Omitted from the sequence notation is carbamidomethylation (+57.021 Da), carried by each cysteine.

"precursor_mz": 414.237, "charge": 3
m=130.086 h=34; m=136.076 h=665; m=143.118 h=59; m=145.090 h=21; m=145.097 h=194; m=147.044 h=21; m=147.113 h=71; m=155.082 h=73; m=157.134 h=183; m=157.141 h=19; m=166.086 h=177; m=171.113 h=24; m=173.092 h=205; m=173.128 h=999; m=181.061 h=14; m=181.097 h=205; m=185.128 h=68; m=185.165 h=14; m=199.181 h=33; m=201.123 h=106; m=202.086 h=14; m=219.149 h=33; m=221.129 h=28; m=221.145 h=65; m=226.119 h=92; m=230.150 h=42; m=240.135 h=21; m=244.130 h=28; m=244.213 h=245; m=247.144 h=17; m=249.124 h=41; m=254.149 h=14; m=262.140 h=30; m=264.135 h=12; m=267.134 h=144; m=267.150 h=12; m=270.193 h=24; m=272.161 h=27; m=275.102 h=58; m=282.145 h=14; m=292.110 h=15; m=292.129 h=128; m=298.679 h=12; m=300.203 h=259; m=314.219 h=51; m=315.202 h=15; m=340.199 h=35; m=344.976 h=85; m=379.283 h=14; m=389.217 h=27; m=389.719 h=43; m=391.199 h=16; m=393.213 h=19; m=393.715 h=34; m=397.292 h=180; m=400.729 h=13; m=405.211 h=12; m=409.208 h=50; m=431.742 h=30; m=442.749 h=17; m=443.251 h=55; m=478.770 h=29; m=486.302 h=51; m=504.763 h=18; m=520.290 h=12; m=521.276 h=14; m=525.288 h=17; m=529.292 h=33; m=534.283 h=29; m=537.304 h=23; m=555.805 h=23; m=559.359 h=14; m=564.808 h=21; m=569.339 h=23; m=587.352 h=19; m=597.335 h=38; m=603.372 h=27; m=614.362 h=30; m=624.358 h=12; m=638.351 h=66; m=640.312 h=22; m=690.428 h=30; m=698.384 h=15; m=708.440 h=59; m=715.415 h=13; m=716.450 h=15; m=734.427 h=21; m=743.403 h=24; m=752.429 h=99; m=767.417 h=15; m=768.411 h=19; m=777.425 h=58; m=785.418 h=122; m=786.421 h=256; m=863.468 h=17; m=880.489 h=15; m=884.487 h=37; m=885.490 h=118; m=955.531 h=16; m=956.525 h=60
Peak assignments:
147.113,y1
262.140,y2
409.208,y3
537.304,y4
638.351,y5
785.418,y6
393.213,y6++
884.487,y7
442.749,y7++
955.531,y8
185.128,b2
130.086,y1-NH3
244.130,y2-H2O
391.199,y3-H2O
157.134,a2
Peptide matches:
#1 LATAVFTKFDK, probability 90%
Elemental formula: C59H93N13O16; Protein match: Grainin 1 (EHI_167300, C4MAF9); Organism: Entamoeba histolytica; Residues the ladder does not order: L1-A2

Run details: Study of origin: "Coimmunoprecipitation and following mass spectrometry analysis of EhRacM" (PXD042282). The sample derives from Entamoeba histolytica HM-1:IMSS. Sample conditions: strain: HM-1:IMSS; material: trophozoites; genotype: empty vector (pEhEx-HA mock); treatment: DSP crosslinking; medium: BIS medium; extract: anti-HA co-immunoprecipitation eluate. enzyme=trypsin. The peptides were measured on Orbitrap Fusion Lumos.